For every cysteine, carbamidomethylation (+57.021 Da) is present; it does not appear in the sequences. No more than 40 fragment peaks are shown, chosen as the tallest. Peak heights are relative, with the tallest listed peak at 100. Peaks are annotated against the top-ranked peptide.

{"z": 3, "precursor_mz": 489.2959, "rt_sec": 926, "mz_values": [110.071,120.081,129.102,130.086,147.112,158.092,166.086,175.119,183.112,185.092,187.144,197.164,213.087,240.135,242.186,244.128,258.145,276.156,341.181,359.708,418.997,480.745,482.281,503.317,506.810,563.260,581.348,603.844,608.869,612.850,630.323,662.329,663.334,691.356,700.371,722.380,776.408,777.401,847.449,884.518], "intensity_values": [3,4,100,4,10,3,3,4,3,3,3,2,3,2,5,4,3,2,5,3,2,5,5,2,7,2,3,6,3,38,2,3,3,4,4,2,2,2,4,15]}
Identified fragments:
- 147.112: y1 +K
- 276.156: y2 +E
- 503.317: y4 +KV
- 884.518: y8
- 506.810: y9(2+) +K
- 612.850: y11(2+) +PD
- 242.186: b2 +IK
- 482.281: b9(2+)
- 129.102: y1-H2O
- 130.086: y1-NH3
- 258.145: y2-H2O
- 603.844: y11-H2O(2+)
- 341.181: internal KPD
Sequences that fit:
  IKPDKPNGIKVEK [99%]
Modifications: none; Precursor error: -0.4 ppm; Protein: UDP-N-acetylglucosamine diphosphorylase (100118725, A0A7M7G7M0); Position in protein: 367-379; Taxon: Nasonia vitripennis; Measured neutral mass: 1464.866 Da; Order taken from the database: I1-K2, P3-D4, P6-I9, K10-V11

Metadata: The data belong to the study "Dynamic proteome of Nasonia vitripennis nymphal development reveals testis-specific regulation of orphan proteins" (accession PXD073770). Species sampled: Nasonia vitripennis. Proteins were cut into peptides with trypsin. Measurements were performed with Q Exactive HF as the instrument.